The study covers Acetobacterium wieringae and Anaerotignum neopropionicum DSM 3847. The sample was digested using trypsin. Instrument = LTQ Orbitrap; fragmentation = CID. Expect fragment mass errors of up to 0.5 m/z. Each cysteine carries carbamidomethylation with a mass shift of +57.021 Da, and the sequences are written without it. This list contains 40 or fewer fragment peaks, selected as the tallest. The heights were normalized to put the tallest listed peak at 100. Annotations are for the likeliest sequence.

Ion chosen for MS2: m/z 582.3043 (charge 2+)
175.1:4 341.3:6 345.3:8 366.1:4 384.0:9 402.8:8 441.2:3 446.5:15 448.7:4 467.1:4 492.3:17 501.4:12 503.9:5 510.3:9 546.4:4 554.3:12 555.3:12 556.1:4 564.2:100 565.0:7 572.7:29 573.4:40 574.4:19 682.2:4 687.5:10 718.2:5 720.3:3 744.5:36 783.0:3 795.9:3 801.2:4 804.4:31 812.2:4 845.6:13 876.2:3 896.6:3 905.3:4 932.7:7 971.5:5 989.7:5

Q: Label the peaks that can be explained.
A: 175.1: y1, 345.3: y3, 446.5: y4, 687.5: y6, 744.5: y7, 845.6: y8, 932.7: y9, 467.1: y9^2+, 510.3: y10^2+, 554.3: y11^2+, 718.2: b8, 989.7: b11, 501.4: y10-H2O^2+, 971.5: b11-H2O, 573.4: parent-H2O^2+

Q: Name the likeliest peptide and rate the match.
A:
1. GSSSTGLQTGIR [99%]